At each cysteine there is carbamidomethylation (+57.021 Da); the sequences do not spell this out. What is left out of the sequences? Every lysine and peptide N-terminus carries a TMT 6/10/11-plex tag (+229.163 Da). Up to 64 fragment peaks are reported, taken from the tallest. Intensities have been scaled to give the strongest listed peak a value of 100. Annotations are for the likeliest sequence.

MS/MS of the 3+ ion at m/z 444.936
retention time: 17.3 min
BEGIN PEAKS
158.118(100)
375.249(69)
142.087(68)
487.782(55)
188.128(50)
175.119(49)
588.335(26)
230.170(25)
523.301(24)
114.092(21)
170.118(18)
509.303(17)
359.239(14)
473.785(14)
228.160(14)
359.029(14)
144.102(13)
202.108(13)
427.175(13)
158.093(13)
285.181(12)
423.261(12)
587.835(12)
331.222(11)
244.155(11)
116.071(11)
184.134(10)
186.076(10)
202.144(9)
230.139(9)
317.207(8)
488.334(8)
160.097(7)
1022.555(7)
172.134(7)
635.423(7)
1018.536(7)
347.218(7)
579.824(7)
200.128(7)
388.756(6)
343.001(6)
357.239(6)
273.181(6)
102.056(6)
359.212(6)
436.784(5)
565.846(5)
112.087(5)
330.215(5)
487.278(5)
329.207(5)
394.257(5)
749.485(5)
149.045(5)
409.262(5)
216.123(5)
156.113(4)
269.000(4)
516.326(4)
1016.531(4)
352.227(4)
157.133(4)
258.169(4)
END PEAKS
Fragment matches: 487.782 [b_4^2+], 175.119 [y_1], 230.170 [cleaved tag], 523.301 [b_5^2+], 359.239 [y_3], 158.093 [y_1-NH3], 423.261 [b_3^2+], 102.056 [immonium E], 359.212 [b_1], 112.087 [immonium R-NH3]
Suggested sequence: EKEEAIR (high)
PTMs: only the fixed ones | Elemental formula: C52[13C]8H103N13[15N]2O18 | Monoisotopic mass: 1331.7815 Da | Share of listed intensity explained: 23% | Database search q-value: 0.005 | Precursor neutral mass: 1331.786 Da | Stretches of unproven order: K2-E3

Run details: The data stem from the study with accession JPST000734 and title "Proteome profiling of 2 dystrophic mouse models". Source organism: Mus musculus. The digesting enzyme was trypsin. Instrument: Q Exactive; fragmentation: HCD.